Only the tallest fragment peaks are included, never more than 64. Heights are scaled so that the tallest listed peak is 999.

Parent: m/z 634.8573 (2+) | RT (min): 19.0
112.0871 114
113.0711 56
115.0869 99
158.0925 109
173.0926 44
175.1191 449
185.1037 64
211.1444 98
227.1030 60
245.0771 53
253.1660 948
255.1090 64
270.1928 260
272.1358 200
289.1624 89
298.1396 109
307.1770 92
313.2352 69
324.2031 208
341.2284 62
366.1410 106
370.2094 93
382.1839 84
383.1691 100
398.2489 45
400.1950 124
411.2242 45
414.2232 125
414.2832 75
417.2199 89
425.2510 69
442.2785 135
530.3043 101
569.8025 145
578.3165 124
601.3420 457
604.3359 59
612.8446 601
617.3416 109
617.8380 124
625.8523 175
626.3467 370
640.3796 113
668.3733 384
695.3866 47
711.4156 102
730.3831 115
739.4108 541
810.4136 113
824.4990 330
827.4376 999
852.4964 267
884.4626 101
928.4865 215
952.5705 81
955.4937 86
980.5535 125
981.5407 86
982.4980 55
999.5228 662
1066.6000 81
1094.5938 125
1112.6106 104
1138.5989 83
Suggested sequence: LRATPEAIQNR
Certainty: 0.99
Monoisotopic mass: 1267.6997 Da | Explained intensity: 80% | Bond coverage: 10 of 10 | Residues the ladder does not order: none
Fragment ions:
- 827.4376: y7
- 253.1660: b2-NH3
- 999.5228: y9
- 739.4108: b7
- 601.3420: y5
- 175.1191: y1
- 668.3733: b6
- 626.3467: precursor-NH3(2+)
- 824.4990: a8
- 852.4964: b8
- 270.1928: b2
- 928.4865: y8
- 324.2031: b3-NH3
- 272.1358: y2-NH3
- 625.8523: precursor-H2O(2+)
- 569.8025: y10-NH3(2+)
- 442.2785: b4
- 1094.5938: b10
- 414.2232: y7(2+)
- 980.5535: b9
- 578.3165: y10(2+)
- 400.1950: y3-NH3
- 730.3831: y6
- 112.0871: imm(R-NH3)
- 810.4136: y7-NH3
- 640.3796: a6
- 298.1396: int PEA
- 158.0925: y1-NH3
- 711.4156: a7
- 530.3043: y4
- 370.2094: b7(2+)
- 289.1624: y2
- 417.2199: y3
- 1138.5989: y10-NH3
- 1066.6000: a10
- 414.2832: a4
- 425.2510: b4-NH3
- 313.2352: a3
- 341.2284: b3
- 227.1030: int PE
- 982.4980: y9-NH3
- 411.2242: int PEAI
- 173.0926: int AT

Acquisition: Recorded for this sample: run type: standard. Fragmentation type: HCD. The sample consists of synthetic peptides.